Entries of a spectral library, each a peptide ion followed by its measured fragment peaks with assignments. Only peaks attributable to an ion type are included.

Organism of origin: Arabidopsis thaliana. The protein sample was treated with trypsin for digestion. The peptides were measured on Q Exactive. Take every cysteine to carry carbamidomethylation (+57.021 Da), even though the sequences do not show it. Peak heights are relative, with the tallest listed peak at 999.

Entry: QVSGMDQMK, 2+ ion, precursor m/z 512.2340
72.081	795	Imm-V
84.045	538	Imm-Q-NH3
84.081	850	Imm-K-NH3
88.040	61	Imm-D
101.071	438	a1
104.053	722	Imm-M
117.066	120	int. SG-CO
129.102	684	y1-H2O
130.086	367	y1-NH3
145.061	125	int. SG
147.113	585	y1
200.139	999	a2
210.124	267	b2-H2O
211.107	121	b2-NH3
228.135	30	b2
244.093	218	int. DQ
278.154	311	y2
298.139	30	b3-NH3
355.159	73	y6²⁺
375.131	107	int. MDQ
388.200	35	y3-H2O
389.184	275	y3-NH3
391.124	127	int. SGMD
406.208	67	y3
521.238	393	y4
600.242	244	b6-H2O
652.276	181	y5
709.298	366	y6
728.295	122	b7-H2O
796.329	637	y7
Probability correct: 0.99